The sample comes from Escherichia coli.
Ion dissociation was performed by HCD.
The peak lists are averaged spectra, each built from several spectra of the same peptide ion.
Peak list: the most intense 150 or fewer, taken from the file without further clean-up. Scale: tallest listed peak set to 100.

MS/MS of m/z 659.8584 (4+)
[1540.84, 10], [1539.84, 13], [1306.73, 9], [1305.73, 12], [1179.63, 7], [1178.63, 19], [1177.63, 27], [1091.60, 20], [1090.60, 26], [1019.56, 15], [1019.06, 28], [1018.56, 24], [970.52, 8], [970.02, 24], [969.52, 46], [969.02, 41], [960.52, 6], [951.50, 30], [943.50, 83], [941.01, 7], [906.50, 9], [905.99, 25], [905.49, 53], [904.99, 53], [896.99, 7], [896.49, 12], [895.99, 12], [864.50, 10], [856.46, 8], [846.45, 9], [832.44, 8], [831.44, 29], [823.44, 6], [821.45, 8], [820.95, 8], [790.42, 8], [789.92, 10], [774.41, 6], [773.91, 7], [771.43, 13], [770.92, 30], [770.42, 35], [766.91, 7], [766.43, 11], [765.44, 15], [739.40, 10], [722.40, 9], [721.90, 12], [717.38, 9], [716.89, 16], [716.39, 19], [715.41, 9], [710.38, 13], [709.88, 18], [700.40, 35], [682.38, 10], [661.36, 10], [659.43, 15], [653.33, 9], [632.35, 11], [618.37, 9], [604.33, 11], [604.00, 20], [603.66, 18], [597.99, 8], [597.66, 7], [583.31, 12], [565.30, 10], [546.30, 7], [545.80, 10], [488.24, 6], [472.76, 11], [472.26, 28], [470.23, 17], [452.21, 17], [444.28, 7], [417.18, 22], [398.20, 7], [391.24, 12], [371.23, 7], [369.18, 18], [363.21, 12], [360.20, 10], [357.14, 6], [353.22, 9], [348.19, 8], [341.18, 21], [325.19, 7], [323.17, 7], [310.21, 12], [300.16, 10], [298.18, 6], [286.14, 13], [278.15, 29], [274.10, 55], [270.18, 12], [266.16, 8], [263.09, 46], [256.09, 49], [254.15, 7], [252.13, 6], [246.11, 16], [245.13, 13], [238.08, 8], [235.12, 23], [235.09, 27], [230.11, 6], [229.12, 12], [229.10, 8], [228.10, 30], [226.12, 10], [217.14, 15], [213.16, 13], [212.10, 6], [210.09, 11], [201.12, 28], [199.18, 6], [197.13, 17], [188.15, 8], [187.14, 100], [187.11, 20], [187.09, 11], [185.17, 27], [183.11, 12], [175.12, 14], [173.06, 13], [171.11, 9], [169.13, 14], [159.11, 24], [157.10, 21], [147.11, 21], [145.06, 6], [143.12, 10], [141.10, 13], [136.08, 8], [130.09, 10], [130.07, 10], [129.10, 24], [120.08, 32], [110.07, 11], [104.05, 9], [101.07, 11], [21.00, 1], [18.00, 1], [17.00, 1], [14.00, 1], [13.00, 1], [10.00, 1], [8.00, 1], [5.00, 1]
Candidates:
1. DGTITLVGAPATPHKSPEVFNLIMK (confidence 99%)
Mods: none
Formula: C119H194N30O35S
Share of listed intensity explained: 51%
Order not shown by the fragments: D1-G2, I4-T5, G8-A9, P17-E18, N21-L22
Peak identities: 147.11 is y1, 278.15 is y2, 391.24 is y3, 618.37 is y5, 765.44 is y6, 864.50 is y7, 1090.60 is y9, 545.80 is y9(2+), 1177.63 is y10, 1305.73 is y11, 721.90 is y12(2+), 1539.84 is y13, 770.42 is y13(2+), 820.95 is y14(2+), 856.46 is y15(2+), 904.99 is y16(2+), 603.66 is y16(3+), 969.02 is y18(2+), 1018.56 is y19(2+), 173.06 is b2, 274.10 is b3, 488.24 is b5, 129.10 is y1-H2O, 130.09 is y1-NH3, 895.99 is y16-H2O(2+), 256.09 is b3-H2O, 369.18 is b4-H2O, 470.23 is b5-H2O, 583.31 is b6-H2O, 682.38 is b7-H2O, 739.40 is b8-H2O, 145.06 is a2, 246.11 is a3, 226.12 is internal GAP, 270.18 is internal LVG, 325.19 is internal VGAP, 341.18 is internal APAT, 363.21 is internal PHK, 371.23 is internal TLVG, 472.26 is internal NLIM, 632.35 is internal PATPHK, 104.05 is imm. M, 110.07 is imm. H, 120.08 is imm. F, 546.30 is y9(2+) M+1, 604.00 is y16(3+) M+1, 604.33 is y16(3+) M+2, 722.40 is y12(2+) M+1, 770.92 is y13(2+) M+1, 771.43 is y13(2+) M+2, 821.45 is y14(2+) M+1, 896.49 is y16-H2O(2+) M+1, 896.99 is y16-H2O(2+) M+2, 905.49 is y16(2+) M+1, 905.99 is y16(2+) M+2, 906.50 is y16(2+) M+3, 969.52 is y18(2+) M+1, 970.02 is y18(2+) M+2, 970.52 is y18(2+) M+3, 1019.06 is y19(2+) M+1, 1019.56 is y19(2+) M+2, 1091.60 is y9 M+1, 1178.63 is y10 M+1, 1179.63 is y10 M+2, 1306.73 is y11 M+1, 1540.84 is y13 M+1